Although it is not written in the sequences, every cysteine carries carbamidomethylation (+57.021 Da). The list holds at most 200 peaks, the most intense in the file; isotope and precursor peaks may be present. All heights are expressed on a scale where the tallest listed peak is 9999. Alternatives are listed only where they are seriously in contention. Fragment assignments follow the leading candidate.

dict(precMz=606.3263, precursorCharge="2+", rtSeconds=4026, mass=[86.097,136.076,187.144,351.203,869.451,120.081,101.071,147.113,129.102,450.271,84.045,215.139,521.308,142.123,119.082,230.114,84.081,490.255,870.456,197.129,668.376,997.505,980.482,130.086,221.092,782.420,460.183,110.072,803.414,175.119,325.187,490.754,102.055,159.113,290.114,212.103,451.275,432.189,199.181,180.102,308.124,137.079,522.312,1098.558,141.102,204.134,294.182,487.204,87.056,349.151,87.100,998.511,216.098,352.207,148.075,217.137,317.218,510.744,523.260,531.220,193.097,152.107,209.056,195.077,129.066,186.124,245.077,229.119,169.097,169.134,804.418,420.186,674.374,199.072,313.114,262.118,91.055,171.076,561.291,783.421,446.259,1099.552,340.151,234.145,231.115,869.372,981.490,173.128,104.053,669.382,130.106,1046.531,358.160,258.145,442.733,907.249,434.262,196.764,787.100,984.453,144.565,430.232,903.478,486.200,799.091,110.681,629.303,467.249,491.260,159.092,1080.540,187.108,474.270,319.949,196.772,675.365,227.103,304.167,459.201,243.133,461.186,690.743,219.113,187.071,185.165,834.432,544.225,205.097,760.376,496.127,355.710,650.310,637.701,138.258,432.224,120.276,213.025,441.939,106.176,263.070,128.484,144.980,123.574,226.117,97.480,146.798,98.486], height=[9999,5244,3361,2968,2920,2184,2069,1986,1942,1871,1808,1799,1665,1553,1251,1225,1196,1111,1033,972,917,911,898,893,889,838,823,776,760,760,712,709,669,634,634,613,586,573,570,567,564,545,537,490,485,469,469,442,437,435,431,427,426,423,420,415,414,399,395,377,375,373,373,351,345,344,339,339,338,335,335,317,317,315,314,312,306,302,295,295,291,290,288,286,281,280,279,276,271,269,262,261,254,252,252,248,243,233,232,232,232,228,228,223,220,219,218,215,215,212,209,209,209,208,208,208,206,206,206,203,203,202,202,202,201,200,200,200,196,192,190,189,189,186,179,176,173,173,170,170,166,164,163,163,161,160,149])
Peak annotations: 147.113 y1 +K | 294.182 y2 +F | 351.203 y3 +G | 450.271 y4 +V | 521.308 y5 +A | 668.376 y6 +F | 782.420 y7 +N | 869.451 y8 +S | 997.505 y9 +Q | 1098.558 y10 +T | 215.139 b2 +IT | 430.232 b4 +QS | 129.102 y1-H2O | 130.086 y1-NH3 | 980.482 y9-NH3 | 490.255 y9-H2O^2+ | 1080.540 y10-H2O | 197.129 b2-H2O | 325.187 b3-H2O | 187.144 a2 | 205.097 internal-GF | 212.103 internal-TQ-H2O | 216.098 internal-QS | 219.113 internal-FA | 230.114 internal-TQ | 262.118 internal-NF | 304.167 internal-VGF | 349.151 internal-SNF | 420.186 internal-SNFA | 432.224 internal-NFAV | 84.045 Imm-Q-NH3 | 84.081 Imm-K-NH3 | 86.097 Imm-L/I | 87.056 Imm-N | 101.071 Imm-Q | 120.081 Imm-F | 87.100 Imm-L/I iso1 | 130.106 y1-H2O iso1 | 231.115 internal-TQ iso1 | 352.207 y3 iso1 | 451.275 y4 iso1 | 490.754 y9-H2O^2+ iso1 | 491.260 y9-H2O^2+ iso2 | 522.312 y5 iso1 | 669.382 y6 iso1 | 783.421 y7 iso1 | 870.456 y8 iso1 | 981.490 y9-NH3 iso1 | 998.511 y9 iso1 | 1099.552 y10 iso1
ID: ITQSNFAVGFK (confident, 99%)
Monoisotopic mass: 1210.6346 Da; Explained intensity: 59%; Backbone bonds with an ion: 10 of 10; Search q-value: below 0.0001; Precursor neutral mass: 1210.638 Da
Likely also present: YGSVEIDELGK, 2+, precursor 605.30. Ions: 204.134 y2 | 221.092 b2 | 308.124 b3 | 317.218 y3 | 446.259 y4 | 561.291 y5 | 674.374 y6 | 803.414 y7 | 1046.531 y10

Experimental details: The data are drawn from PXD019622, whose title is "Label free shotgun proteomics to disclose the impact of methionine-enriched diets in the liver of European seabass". This one is from Dicentrarchus labrax. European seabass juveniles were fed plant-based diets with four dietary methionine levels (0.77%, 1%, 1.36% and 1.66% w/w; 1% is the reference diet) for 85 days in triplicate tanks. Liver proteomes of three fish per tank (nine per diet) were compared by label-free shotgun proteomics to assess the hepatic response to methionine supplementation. Liver protein extracted in urea/thiourea/CHAPS, 2-D cleanup, SP3 preparation, Trypsin/LysC digestion; nanoLC on 50 cm C18 EASY-Spray column coupled to Q Exactive, positive DDA top-10 HCD; TOP3 precursor-intensity label-free quantification. Experimental condition: material: liver; time: 85 days of feeding. The protease here was trypsin. MS used: Q Exactive.